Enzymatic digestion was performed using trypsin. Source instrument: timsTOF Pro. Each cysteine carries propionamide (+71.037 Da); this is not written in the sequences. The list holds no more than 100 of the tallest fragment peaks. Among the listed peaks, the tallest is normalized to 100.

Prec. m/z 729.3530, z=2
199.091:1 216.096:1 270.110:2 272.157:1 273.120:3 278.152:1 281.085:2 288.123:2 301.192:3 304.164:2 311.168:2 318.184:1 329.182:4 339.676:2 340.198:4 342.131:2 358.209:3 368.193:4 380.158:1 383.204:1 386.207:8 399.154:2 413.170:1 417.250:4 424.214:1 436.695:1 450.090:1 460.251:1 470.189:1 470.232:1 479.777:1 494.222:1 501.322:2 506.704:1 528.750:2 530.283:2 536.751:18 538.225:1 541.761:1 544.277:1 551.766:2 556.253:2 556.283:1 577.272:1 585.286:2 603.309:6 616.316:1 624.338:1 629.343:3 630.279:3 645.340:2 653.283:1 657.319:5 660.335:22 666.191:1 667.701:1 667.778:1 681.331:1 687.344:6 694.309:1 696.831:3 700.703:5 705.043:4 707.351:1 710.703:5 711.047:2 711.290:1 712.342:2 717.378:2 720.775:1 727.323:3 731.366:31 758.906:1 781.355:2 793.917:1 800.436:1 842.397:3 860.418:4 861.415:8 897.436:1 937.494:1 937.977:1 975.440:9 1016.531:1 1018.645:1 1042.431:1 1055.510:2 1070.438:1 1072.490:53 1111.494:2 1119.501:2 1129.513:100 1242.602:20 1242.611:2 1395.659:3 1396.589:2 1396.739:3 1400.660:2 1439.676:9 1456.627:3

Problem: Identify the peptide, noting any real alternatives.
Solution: GSALGPDEAGGELER
Certainty: confident, 99%

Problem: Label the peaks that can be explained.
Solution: y11 (1129.513) | y10 (1072.490) | y7 (731.366) | y6 (660.335) | y12 (1242.602) | y10++ (536.751) | y9 (975.440) | b5 (386.207) | y5 (603.309) | y13++ (657.319) | b4 (329.182) | y8 (860.418) | y3 (417.250) | b5-H2O (368.193) | a5 (358.209) | b8 (727.323) | y8-H2O (842.397) | y11-H2O (1111.494) | int. PDE (342.131) | y11-H2O++ (556.253) | y2 (304.164) | int. GPD (270.110) | int. GPDE (399.154) | b4-H2O (311.168) | y14 (1400.660) | int. PDEA (413.170) | b3 (216.096) | int. PDEAG (470.189)

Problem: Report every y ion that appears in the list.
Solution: y2, y3, y5, y6, y7, y8, y9, y10, y11, y12, y13 and y14.

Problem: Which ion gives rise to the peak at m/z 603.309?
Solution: The ion y5 accounts for m/z 603.309: the last 5 residues (GELER), charge 1+.

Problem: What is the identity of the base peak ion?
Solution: The m/z 1129.513 peak is y11, meaning the last 11 residues (GPDEAGGELER), charge 1+.

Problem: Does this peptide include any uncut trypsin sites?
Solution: None present.